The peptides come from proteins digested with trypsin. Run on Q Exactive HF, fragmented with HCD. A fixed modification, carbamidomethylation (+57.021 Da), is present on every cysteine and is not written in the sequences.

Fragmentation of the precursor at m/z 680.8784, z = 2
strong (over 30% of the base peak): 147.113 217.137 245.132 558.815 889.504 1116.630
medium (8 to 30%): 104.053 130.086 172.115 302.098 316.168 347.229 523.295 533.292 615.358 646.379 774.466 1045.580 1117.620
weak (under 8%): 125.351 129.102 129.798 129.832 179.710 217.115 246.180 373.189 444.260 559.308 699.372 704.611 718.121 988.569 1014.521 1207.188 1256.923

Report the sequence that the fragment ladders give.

The precursor is at m/z 680.8784, its charge is 2+, and its neutral mass is 1359.742 Da.

The y-ion series, read from the C-terminus, with a start of 19.018 (water plus a proton):
y1 147.113: +128.095 = K
y2 246.180: +99.067 = V
y3 347.229: +101.049 = T
y ion 533.292: +186.063 = tentatively W, or A + D, or E + G, order unknown
y ion 646.379: +113.087 = L/I
y ion 774.466: +128.087 = K
y ion 889.504: +115.038 = D
y ion 988.569: +99.065 = V
y ion 1045.580: +57.011 = G
y ion 1116.630: +71.050 = A
From the last y ion to the whole peptide (MH+): 244.12 = tentatively F + P, or L/I + M, order unknown

b fragments, read from the N-terminus, starting with one proton (1.007):
b2 245.132: +244.125 = tentatively F + P, or L/I + M, order unknown
b3 316.168: +71.036 = A
b4 373.189: +57.021 = G
b ion 1014.521: +641.332 = a gap, left open
Final b -> MH+ less water: 328.22 = a gap, left open

That gives (244.125 Da)AGVDKL(186.063 Da)TVK; these steps do not settle the rest. L stands for leucine or isoleucine, which have the same mass.

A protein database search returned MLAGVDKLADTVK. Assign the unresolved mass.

ML accounts for the 244.125 gap (calc. 244.125).
AD accounts for the 186.063 gap (calc. 186.064).
The peptide's calculated mass is 1359.743 Da.

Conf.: 99%
Interpreted peaks: immonium M = 104.053; y1-H2O = 129.102; y1-NH3 = 130.086; y1 = 147.113; a2 = 217.137; b2 = 245.132; y2 = 246.180; b3 = 316.168; y3 = 347.229; b4 = 373.189; y10(2+) = 523.295; y5 = 533.292; y11(2+) = 558.815; y12(2+) = 615.358; y6 = 646.379; y7 = 774.466; y8 = 889.504; y9 = 988.569; b10 = 1014.521; y10 = 1045.580; y11 = 1116.630